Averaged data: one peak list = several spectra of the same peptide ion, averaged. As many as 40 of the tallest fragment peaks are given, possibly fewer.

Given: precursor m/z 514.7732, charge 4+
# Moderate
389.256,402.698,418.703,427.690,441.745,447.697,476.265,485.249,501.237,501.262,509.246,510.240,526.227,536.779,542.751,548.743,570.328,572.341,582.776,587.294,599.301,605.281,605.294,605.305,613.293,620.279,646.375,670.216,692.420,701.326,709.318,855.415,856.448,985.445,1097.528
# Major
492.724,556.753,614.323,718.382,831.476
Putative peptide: KENHQAFEQLLIESLEK
Assignment confidence: 0.99
Runners-up: nothing close
Modified residues: none; Theoretical neutral mass: 2055.0637 Da; Share of listed intensity explained: 46%; Order not fixed by the main ion series: K1-H4, Q5-E8, S14-K17
What each peak is: y4 476.265, y5 605.305, y6 718.382, y7 831.476, b4 509.246, b8(2+) 492.724, b9(2+) 556.753, b10(2+) 613.293, y5-H2O 587.294, b5-NH3 620.279

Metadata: The biological material was derived from Zea mays. Fragmentation: CID.